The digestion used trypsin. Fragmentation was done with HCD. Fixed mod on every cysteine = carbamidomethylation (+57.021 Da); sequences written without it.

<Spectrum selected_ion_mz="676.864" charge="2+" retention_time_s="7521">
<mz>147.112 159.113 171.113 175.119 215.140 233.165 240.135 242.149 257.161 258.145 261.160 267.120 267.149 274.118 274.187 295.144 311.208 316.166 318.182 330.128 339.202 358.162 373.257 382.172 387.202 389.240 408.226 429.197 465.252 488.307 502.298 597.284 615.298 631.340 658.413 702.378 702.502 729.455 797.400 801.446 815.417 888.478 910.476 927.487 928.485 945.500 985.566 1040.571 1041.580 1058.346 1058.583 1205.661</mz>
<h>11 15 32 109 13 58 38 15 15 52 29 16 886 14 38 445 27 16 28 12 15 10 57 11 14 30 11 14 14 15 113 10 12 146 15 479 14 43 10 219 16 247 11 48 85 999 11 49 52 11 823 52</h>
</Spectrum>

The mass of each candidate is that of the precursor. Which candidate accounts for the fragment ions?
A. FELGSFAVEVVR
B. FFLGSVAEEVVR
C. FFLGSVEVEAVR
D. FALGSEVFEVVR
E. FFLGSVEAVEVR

B, namely FFLGSVAEEVVR. b and y ion matches: 5 for A, 14 for B, 11 for C, 5 for D and 12 for E.

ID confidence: high
Marked peaks:
| m/z | ion |
|---|---|
| 171.113 | LG internal |
| 175.119 | y1 |
| 233.165 | FL-28 internal |
| 240.135 | LGS-18 internal |
| 257.161 | y2-17 |
| 258.145 | LGS internal |
| 261.160 | FL internal |
| 267.149 | a2 |
| 274.187 | y2 |
| 295.144 | b2 |
| 318.182 | FLG internal |
| 330.128 | AEE internal |
| 358.162 | EEV internal |
| 373.257 | y3 |
| 408.226 | b3 |
| 429.197 | VAEE internal |
| 465.252 | b4 |
| 502.298 | y4 |
| 631.340 | y5 |
| 702.378 | y6 |
| 801.446 | y7 |
| 888.478 | y8 |
| 927.487 | y9-18 |
| 945.500 | y9 |
| 1040.571 | y10-18 |
| 1041.580 | y10-18 M+1 |
| 1058.583 | y10 |
| 1205.661 | y11 |